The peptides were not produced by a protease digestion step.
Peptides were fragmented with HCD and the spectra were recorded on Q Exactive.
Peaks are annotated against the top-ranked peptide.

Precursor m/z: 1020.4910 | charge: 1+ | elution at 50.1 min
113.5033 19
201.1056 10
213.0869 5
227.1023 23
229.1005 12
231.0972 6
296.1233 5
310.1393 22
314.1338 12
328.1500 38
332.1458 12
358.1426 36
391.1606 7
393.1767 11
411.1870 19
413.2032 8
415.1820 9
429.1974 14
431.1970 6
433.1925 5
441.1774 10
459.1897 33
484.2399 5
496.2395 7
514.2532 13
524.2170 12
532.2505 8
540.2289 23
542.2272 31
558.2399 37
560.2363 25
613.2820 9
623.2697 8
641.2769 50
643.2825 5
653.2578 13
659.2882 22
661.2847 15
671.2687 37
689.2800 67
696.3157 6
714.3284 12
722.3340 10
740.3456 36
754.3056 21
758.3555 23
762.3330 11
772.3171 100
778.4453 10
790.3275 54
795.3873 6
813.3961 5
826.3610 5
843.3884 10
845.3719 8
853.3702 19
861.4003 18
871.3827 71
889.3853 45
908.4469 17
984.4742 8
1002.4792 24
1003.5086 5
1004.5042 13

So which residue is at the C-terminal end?
It is leucine or isoleucine (L/I).

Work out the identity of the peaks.
m/z 229.10: b(2)
m/z 358.14: b(3)
m/z 459.19: b(4)
m/z 560.24: b(5)
m/z 689.28: b(6)
m/z 790.33: b(7)
m/z 441.18: b(4)-H2O
m/z 542.23: b(5)-H2O
m/z 671.27: b(6)-H2O
m/z 772.32: b(7)-H2O
m/z 871.38: b(8)-H2O
m/z 201.11: a(2)
m/z 431.20: a(4)
m/z 661.28: a(6)
m/z 762.33: a(7)
m/z 1002.48: parent-H2O
m/z 213.09: internal ET-H2O
m/z 227.10: internal PE
m/z 231.10: internal ET
m/z 310.14: internal PET-H2O
m/z 314.13: internal ETT-H2O
m/z 328.15: internal PET
m/z 332.15: internal ETT
m/z 429.20: internal PETT
m/z 433.19: internal TTET
m/z 558.24: internal PETTE
m/z 659.29: internal PETTET

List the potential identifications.
MPETTETVL
Confidence in the match: near certain, 99%

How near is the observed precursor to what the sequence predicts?
A theoretical m/z of 1020.4918 puts the error at -0.8 ppm.